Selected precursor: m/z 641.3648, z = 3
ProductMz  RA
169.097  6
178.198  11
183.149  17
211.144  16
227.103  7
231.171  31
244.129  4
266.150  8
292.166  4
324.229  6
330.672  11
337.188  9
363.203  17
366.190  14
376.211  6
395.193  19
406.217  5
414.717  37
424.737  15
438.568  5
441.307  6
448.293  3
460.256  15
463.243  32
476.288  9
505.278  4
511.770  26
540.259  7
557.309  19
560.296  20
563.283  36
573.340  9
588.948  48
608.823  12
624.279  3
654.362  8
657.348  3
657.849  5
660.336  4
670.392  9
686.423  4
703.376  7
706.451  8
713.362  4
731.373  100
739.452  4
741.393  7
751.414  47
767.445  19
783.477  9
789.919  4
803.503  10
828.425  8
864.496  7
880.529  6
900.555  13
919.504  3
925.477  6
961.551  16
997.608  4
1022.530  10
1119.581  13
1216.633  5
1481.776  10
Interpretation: PAPEPAPAPPPPPPPAPIIV
Probability correct: 0.99
Lower-ranked matches: -
Modified residues: none
Elemental formula: C94H144N20O23
Calculated mass: 1921.0713 Da
Intensity explained: 46%
Bond coverage: 13 of 19
Taxon: Physcomitrium patens
Neutral mass: 1921.073 Da
Residues whose order the peaks leave open: P1-A2, P5-A6, P14-A16, P17-I18, I19-V20
Annotated peaks: y2 231.171, y4 441.307, y7 706.451, y8 803.503, y9 900.555, y10 997.608, b2 169.097, b3 266.150, b4 395.193, b6 563.283, b7 660.336, b8 731.373, b9 828.425, b10 925.477, b11 1022.530, b12 1119.581, b13 1216.633, b16 1481.776, b8-H2O 713.362, a8 703.376, int PPP 292.166, int PII 324.229, int PAPA 337.188, int PAPP 363.203, int PAPPP 460.256, int PPAPI 476.288, int PAPPPP 557.309, int PPPAPI 573.340

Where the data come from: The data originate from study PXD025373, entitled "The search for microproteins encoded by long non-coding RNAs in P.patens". The sample derives from Physcomitrium patens. Conditions of this sample: material: gametophore; extract: endogenous peptides. Undigested sample; no protease applied. Instrument: Q Exactive HF; fragmentation: HCD.